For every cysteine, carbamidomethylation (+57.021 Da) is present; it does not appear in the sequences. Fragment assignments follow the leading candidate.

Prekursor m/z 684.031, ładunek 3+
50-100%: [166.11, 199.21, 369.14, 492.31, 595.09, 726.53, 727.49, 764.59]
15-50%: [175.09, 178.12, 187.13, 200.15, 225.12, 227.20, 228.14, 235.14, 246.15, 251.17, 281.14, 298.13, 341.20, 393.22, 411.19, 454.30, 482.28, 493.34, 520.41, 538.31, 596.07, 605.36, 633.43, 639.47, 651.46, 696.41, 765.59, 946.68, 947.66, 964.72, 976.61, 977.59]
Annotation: 764.59 -> b7 | 492.31 -> y4 | 166.11 -> y1 | 199.21 -> a2 | 651.46 -> b6 | 538.31 -> b5 | 765.59 -> b7 iso1 | 633.43 -> b6-H2O | 227.20 -> b2 | 520.41 -> b5-H2O or b14 3+ | 964.72 -> b9 | 605.36 -> y5 | 281.14 -> y2 | 493.34 -> y4 iso1
Possible peptides:
1. LLSHSLLVTLACHLPNDF	0.99
Calculated monoisotopic mass: 2049.0717 Da | Matched intensity: 35% | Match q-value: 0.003 | Measured neutral mass: 2049.071 Da | Order taken from the database: S3-S5, V8-T9, L10-H13, P15-N16

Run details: The protease used was trypsin. Fragmentation type: HCD. Fragment m/z values are accurate only to about 0.5.